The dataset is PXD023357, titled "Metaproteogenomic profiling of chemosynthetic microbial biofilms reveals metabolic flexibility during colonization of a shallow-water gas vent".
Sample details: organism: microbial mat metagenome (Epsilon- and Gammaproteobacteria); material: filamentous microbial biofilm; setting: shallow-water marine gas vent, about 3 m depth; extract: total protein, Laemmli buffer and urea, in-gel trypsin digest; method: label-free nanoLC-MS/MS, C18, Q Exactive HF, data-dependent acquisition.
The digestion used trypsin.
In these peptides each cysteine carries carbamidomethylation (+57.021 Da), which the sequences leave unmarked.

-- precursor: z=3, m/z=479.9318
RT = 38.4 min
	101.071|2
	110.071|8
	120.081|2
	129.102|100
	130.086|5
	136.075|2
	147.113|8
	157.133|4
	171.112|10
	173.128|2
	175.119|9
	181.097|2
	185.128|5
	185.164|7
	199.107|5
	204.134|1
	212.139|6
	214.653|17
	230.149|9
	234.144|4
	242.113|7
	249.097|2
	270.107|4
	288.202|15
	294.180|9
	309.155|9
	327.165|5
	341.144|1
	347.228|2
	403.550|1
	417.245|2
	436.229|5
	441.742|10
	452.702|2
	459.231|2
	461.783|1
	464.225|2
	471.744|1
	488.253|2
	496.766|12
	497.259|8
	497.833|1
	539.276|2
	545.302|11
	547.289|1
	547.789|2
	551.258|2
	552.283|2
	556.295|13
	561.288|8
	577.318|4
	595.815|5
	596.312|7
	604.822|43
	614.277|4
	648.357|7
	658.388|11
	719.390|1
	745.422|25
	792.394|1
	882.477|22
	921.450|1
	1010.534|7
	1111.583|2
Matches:
1) TKPTQHSIQELR, 99%
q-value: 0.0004
Peak annotations: 101.07: Q immonium, 110.07: H immonium, 171.11: int. PT-CO, 175.12: y1, 181.10: int. PT-H2O, 199.11: int. PT, 212.14: b2-H2O, 230.15: b2, 288.20: y2, 309.16: int. PTQ-H2O, 327.17: int. PTQ, 403.55: y10^3, 417.25: y3, 441.74: y7^2, 464.23: int. PTQH, 496.77: y8-H2O^2, 497.26: y8-NH3^2, 539.28: b5-NH3, 545.30: y4, 547.29: y9-H2O^2, 547.79: y9-H2O^2 13C, 551.26: int. PTQHS, 556.30: y9^2, 595.82: y10-H2O^2, 596.31: y10-NH3^2, 604.82: y10^2, 658.39: y5, 719.39: parent^2, 745.42: y6, 882.48: y7, 1010.53: y8, 1111.58: y9